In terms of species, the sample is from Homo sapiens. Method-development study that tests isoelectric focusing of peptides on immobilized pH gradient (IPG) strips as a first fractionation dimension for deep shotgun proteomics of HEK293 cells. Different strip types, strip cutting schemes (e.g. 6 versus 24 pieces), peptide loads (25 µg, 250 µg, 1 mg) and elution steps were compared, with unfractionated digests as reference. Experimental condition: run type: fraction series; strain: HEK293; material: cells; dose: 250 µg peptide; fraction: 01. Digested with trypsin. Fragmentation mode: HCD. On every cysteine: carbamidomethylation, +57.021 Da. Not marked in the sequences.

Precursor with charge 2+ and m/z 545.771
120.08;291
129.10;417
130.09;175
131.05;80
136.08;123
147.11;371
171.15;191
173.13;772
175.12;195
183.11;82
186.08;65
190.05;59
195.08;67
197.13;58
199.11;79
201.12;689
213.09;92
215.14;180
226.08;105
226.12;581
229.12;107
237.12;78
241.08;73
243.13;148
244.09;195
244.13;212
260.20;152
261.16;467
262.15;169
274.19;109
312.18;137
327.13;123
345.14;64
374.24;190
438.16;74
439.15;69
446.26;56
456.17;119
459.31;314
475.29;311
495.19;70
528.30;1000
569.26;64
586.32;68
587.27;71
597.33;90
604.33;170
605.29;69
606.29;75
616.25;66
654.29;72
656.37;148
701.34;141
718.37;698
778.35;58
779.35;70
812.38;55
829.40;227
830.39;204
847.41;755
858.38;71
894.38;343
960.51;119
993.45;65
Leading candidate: [+43.0058]-SLENETLNK
ID confidence: 0.99
Close rivals: none close
Theoretical neutral mass: 1089.5302 Da
Share of listed intensity explained: 44%
Protein: Eukaryotic translation initiation factor 4B (EIF4B, P23588)
Protein positions: 445-453
Organism: Homo sapiens
Neutral mass: 1089.527 Da
Annotated peaks: y_1 at 147.11; y_2 at 261.16; y_3 at 374.24; y_4 at 475.29; y_5 at 604.33; y_6 at 718.37; y_7 at 847.41; y_8 at 960.51; b_1 at 131.05; b_2 at 244.13; b_5 at 616.25; b_7 at 830.39; y_1-H2O at 129.10; y_1-NH3 at 130.09; y_5-H2O at 586.32; y_6-NH3 at 701.34; y_7-H2O at 829.40; b_2-H2O at 226.12; b_7-H2O at 812.38; int NET-H2O at 327.13; int NET at 345.14